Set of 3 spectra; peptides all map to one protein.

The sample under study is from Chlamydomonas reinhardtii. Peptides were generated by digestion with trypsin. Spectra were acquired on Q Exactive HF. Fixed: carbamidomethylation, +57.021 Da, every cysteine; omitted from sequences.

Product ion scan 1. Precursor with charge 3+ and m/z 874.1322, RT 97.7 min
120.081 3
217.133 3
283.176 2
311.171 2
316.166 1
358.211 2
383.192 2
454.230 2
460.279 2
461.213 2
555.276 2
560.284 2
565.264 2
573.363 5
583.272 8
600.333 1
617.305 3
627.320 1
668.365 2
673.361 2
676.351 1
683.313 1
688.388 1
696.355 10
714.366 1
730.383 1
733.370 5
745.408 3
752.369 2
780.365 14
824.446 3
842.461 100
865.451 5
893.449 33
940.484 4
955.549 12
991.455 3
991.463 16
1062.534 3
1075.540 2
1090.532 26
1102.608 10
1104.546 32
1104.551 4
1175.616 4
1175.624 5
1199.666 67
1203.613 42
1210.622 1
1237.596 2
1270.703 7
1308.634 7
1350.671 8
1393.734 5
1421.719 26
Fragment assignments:
mz,ion
120.081,Imm-F
311.171,internal PGGV
316.166,internal FAP
358.211,internal PFI
383.192,internal IPGD
454.230,internal PGDLA
460.279,y4
461.213,internal PPHE
560.284,internal PPHEV
573.363,y5
583.272,internal PGDLAE
600.333,y11^2
617.305,internal PPHEVG
673.361,b6
683.313,internal PHEVGY
688.388,y6
730.383,b7
745.408,y7
824.446,y8-H2O
842.461,y8
865.451,a8
893.449,b8
955.549,y9
1102.608,y10
1104.546,b11
1175.616,a12
1199.666,y11
1203.613,b12
1270.703,y12
1350.671,b13
1421.719,b14
Ranking:
* LPPHEVGYPGGVFAPFIPGDLAELK, probability 99%

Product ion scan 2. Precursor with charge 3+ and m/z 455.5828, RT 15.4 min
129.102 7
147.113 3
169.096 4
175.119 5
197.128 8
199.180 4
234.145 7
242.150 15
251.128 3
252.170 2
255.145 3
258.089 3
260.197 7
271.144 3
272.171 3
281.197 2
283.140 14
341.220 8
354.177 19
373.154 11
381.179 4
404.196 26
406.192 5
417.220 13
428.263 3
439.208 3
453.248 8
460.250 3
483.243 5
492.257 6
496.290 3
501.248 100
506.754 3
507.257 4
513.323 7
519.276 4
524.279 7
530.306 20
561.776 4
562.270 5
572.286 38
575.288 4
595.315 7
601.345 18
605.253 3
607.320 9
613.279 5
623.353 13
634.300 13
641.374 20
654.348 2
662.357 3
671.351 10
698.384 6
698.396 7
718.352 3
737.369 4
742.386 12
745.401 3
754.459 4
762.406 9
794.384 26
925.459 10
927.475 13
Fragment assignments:
mz,ion
129.102,y1-H2O
147.113,y1
242.150,b3
251.128,y4^2
283.140,internal PGQ
341.220,b4
354.177,internal PGQA
404.196,y3
453.248,internal PGQAV
501.248,y4
524.279,internal PGQAVA
572.286,y5
623.353,b7
671.351,y6
742.386,y7
927.475,y9
Ranking:
* AAVVPGQAVAPPCK, probability 99%

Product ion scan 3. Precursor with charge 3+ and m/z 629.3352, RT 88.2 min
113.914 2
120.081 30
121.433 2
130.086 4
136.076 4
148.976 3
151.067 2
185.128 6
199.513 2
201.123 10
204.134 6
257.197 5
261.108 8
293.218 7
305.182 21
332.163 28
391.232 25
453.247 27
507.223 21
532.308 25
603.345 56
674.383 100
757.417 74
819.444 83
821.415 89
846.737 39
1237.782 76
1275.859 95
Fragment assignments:
mz,ion
120.081,Imm-F
130.086,y1-NH3
185.128,b2
201.123,internal VT
204.134,y2
305.182,y3
332.163,b3
532.308,y5
603.345,y6
674.383,y7
757.417,y8-CH4SO
819.444,b8
821.415,y8
Ranking:
* LAM[Oxidation]LAFVGFVM[Oxidation]AAQVTGK, probability 99%

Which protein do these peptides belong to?
Chlorophyll a-b binding protein, chloroplastic (LhcI-5, Q75VY6).

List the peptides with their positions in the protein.
LPPHEVGYPGGVFAPFIPGDLAELK (149-173), LAMLAFVGFVMAAQVTGK (182-199), AAVVPGQAVAPPCK (221-234).

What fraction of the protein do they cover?
Coverage 22% (57/257 residues).